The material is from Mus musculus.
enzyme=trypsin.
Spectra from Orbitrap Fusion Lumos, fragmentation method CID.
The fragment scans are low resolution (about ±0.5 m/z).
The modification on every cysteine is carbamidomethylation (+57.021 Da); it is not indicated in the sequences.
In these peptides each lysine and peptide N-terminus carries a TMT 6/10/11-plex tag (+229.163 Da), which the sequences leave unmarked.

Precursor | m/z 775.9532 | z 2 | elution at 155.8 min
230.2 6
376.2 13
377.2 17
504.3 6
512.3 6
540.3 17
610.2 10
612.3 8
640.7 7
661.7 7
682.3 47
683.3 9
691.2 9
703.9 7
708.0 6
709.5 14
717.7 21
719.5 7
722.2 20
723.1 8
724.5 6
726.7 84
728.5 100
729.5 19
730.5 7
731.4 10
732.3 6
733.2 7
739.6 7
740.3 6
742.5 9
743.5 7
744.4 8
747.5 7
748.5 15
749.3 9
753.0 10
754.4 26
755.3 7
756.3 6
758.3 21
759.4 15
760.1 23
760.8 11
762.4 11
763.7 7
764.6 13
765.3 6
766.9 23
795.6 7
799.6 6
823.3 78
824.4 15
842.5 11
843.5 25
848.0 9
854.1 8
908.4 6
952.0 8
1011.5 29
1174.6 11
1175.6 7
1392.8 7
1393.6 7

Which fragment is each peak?
376.2 is y1; 377.2 is b1; 512.3 is a2; 540.3 is b2; 728.5 is y5; 729.5 is y5 M+1; 766.9 is precursor-H2O++; 823.3 is b5; 824.4 is b5 M+1; 843.5 is y6; 1011.5 is y8; 1174.6 is y9; 1175.6 is b9

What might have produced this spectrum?
* FYPADPAALK	95%